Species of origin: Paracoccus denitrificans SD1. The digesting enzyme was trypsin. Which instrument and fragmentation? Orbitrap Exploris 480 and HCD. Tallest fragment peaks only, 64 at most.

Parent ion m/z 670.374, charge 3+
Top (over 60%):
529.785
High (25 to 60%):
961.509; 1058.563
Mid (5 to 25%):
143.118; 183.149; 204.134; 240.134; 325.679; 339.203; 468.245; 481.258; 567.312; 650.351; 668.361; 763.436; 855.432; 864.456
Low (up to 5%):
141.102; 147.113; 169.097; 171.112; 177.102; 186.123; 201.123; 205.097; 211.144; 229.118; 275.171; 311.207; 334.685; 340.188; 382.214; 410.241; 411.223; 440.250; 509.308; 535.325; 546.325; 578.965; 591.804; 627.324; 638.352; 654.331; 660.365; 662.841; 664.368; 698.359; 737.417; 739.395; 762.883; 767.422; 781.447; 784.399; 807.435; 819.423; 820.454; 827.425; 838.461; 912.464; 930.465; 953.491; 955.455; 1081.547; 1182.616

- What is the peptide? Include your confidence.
  GLPAAVEVTLPPGFNTGLAGK (0.99)

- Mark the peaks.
  141.102: int. PA-CO, 143.118: a2+, 147.113: y1+, 169.097: int. PA, 171.112: b2+, 177.102: int. GF-CO, 183.149: int. LP-CO, 186.123: y2-H2O+, 201.123: int. VT, 204.134: y2+, 205.097: int. GF, 211.144: int. LP, 229.118: int. VE, 240.134: int. PAA, 275.171: y3+, 311.207: a4+, 339.203: b4+, 410.241: b5+, 468.245: int. PAAVE, 481.258: y10++, 509.308: b6+, 529.785: y11++, 546.325: y6+, 567.312: int. PAAVEV, 638.352: b7+, 660.365: y7+, 664.368: prec-H2O+++, 737.417: b8+, 807.435: y8+, 820.454: b9-H2O+, 838.461: b9+, 864.456: y9+, 961.509: y10+, 1058.563: y11+

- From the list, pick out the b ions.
  b2, b4, b5, b6, b7, b8 and b9.

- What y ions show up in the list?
  y1, y2, y3, y6, y7, y8, y9, y10 and y11.

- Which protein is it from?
  Lytic murein transglycosylase (Pden_1653, A1B2K6), residues 256 to 276.

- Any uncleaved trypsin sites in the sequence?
  Zero.